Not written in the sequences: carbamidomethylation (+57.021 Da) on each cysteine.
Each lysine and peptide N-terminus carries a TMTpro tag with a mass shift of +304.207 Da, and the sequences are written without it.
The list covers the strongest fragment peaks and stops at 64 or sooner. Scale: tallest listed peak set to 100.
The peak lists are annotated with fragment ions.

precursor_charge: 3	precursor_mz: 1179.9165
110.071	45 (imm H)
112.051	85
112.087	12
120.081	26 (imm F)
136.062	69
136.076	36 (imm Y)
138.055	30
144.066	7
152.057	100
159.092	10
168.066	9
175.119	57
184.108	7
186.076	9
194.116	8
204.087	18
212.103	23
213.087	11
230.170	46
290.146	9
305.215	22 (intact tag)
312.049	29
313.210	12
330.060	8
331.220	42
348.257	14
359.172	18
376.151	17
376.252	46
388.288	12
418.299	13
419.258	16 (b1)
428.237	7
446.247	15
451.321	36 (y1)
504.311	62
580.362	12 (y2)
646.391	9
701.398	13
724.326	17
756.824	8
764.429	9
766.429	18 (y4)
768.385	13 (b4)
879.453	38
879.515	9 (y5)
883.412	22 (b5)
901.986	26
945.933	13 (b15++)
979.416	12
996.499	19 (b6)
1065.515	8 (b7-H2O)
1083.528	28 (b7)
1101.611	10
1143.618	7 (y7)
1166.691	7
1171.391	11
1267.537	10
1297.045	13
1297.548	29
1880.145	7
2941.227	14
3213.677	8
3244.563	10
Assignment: NSFDDLSPDCLGHAGLVYEYTLGEEK
Reliability: 90%
Next best: none found
Monoisotopic mass: 3536.7267 Da | Precursor mass error: +0.3 ppm | Bond coverage: 11 of 25 | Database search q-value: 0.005 | From protein: T-complex protein 1 subunit zeta (CCT6A, P40227) | Protein positions: 334-359 | Taxon: Homo sapiens | Measured neutral mass: 3536.728 Da | Specificity: one end was not made by the enzyme | Residues the ladder does not order: S2-D4, P8-G15, L16-E19, Y20-T21, G23-E24

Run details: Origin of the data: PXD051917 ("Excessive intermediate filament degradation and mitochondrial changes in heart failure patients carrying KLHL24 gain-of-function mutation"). The sample is from Homo sapiens. Proteins were digested with trypsin. Spectra were acquired by HCD fragmentation; the instrument was Orbitrap Exploris 480.